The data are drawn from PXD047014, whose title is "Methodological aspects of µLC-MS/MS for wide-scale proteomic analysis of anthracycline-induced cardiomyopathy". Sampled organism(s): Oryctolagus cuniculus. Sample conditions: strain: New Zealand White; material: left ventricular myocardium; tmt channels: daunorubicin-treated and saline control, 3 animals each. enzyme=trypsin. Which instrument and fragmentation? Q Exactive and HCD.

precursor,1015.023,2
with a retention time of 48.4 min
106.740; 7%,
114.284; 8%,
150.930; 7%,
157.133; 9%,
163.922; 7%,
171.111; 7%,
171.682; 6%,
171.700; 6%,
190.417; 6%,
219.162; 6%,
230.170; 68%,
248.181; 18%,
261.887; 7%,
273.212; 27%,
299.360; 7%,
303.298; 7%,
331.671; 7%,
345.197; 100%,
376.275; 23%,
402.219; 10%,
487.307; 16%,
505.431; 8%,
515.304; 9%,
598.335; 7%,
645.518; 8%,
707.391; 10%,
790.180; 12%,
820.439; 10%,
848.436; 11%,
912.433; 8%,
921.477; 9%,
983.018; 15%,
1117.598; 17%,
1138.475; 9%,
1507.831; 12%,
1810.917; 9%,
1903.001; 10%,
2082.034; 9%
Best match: [TMT6plex]-N[Deamidated]GIM[Oxidation]YSPVSNTNEK[TMT6plex], leaning, 75%
Peak identities: 345.197 (b1); 230.170 (whole tag); 376.275 (y1); 1117.598 (y8); 487.307 (a3); 983.018 (p-CH4SO 2+); 848.436 (b6-CH4SO); 402.219 (b2); 921.477 (y6); 515.304 (b3); 912.433 (b6); 598.335 (b4-CH4SO)